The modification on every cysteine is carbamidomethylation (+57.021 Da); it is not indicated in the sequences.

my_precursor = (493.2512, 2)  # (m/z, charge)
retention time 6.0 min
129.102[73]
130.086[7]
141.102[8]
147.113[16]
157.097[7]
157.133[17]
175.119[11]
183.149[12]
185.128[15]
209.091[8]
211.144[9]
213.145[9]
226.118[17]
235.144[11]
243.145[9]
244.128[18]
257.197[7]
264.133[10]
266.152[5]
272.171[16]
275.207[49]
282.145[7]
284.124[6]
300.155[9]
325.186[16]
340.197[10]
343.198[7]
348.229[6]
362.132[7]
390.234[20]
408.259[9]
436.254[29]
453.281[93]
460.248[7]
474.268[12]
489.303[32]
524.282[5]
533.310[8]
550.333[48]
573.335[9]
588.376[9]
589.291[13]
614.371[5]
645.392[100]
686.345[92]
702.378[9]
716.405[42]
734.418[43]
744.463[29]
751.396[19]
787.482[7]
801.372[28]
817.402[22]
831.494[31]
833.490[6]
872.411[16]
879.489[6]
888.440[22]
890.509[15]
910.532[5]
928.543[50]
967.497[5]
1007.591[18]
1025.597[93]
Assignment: LADPDEVAR
ID confidence: almost certain, 99%
PTMs: none
Calculated monoisotopic mass: 984.4876 Da
Share of listed intensity explained: 16%
Order not fixed by the main ion series: E6-A8
Marked peaks: a2 157.133; y1 175.119; b2 185.128; b3-H2O 282.145; b3 300.155; y4 474.268; y5 589.291; y6 686.345; y7 801.372; y8 872.411

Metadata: Cell line proteomes, deep-scale with peptide fractionation; LC-MS/MS on an Orbitrap Fusion Lumos; reanalysed with MaxQuant. Enzyme used for proteolysis: trypsin. Acquisition instrument: Orbitrap Fusion Lumos.